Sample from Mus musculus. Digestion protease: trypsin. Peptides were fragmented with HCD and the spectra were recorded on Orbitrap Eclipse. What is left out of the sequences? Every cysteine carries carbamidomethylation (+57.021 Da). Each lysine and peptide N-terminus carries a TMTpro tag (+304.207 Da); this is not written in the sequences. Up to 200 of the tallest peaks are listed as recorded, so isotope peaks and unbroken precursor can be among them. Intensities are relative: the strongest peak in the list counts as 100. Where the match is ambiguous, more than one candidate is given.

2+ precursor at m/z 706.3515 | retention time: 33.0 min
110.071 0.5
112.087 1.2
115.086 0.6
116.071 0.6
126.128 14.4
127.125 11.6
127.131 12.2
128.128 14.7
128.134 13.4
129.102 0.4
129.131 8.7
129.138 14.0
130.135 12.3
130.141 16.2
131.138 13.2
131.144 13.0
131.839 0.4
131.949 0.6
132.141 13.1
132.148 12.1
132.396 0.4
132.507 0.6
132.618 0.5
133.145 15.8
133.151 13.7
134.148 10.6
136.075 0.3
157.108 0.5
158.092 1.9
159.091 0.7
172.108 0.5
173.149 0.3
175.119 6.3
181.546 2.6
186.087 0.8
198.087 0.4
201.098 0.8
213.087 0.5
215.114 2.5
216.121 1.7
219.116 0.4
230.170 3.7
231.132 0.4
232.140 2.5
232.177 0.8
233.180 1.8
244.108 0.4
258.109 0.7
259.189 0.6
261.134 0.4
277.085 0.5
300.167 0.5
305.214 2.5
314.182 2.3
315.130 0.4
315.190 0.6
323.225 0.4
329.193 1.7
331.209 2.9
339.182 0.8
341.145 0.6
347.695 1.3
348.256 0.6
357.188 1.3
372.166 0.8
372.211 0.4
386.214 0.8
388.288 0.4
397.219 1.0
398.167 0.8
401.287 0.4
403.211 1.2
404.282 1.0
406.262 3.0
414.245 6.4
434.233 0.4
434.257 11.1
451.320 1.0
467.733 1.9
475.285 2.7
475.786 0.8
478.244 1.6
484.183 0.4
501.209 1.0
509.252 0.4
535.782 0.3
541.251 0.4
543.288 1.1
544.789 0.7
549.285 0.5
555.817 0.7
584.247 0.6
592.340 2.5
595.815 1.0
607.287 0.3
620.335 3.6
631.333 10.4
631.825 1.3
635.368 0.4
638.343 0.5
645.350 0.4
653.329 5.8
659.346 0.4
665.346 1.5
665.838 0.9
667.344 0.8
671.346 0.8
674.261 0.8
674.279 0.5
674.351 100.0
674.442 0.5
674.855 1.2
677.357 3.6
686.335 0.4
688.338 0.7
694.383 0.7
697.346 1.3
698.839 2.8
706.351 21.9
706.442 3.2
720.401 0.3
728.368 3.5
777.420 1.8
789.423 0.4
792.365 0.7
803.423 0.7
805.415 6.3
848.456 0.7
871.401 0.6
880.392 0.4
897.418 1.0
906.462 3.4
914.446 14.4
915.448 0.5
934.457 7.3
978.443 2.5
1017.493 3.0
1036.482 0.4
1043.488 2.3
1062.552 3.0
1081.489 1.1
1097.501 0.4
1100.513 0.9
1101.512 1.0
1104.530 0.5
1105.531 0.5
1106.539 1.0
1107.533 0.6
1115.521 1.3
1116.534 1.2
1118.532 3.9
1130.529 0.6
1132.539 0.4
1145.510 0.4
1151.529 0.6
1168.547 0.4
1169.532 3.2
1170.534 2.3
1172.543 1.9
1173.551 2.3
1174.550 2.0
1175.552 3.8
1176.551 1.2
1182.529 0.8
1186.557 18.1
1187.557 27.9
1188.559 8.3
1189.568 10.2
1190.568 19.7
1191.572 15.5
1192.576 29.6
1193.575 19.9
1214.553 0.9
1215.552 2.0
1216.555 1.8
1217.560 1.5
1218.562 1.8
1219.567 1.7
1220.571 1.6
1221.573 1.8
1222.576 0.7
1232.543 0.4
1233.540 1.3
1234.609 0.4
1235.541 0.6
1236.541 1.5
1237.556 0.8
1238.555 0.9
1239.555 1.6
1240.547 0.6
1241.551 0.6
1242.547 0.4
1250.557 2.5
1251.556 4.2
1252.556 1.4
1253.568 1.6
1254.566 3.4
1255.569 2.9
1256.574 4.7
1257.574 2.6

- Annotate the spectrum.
  parent-CH4SO^2 (674.351); parent^2 (706.351); reporter ion (130.141); reporter ion (133.145); reporter ion (128.128); reporter ion (126.128); y8-CH4SO (914.446); reporter ion (129.138); reporter ion (133.151); reporter ion (128.134); reporter ion (131.138); reporter ion (132.141); reporter ion (131.144); reporter ion (130.135); reporter ion (127.131); reporter ion (132.148); reporter ion (127.125); b1 (434.257); reporter ion (134.148); reporter ion (129.131); b5 (934.457); y4-CH4SO (414.245); y1 (175.119); b4 (805.415); b2 (620.335); b3 (677.357); y7-CH4SO (728.368); a5 (906.462); b6-CH4SO (1017.493); a1 (406.262); y3 (331.209); y8 (978.443); intact tag (305.214); y2-NH3 (215.114); y2 (232.140); a2 (592.340); y3-NH3 (314.182); y1-NH3 (158.092); a4 (777.420); y4 (478.244); parent-H2O^2 (697.346); parent-CH4SO^2 M+1 (674.855); imm(R-NH3) (112.087); b6 (1081.489); y5-CH4SO (543.288); y6-CH4SO (671.346); imm(W) (159.091); y7 (792.365); y1-H2O (157.108); y8-CH4SO M+1 (915.448); b3-H2O (659.346); y5 (607.287)

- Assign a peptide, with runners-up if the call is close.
  EWGQEM(+15.99)VGR
How sure: 0.99
Next best: none close

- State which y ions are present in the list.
  y1, y2, y3, y4, y5, y7 and y8.

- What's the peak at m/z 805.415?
  The m/z 805.415 peak is b4, meaning the first 4 residues (EWGQ), charge 1+.

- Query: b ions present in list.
  b1, b2, b3, b4, b5 and b6.

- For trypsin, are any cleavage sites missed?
  None.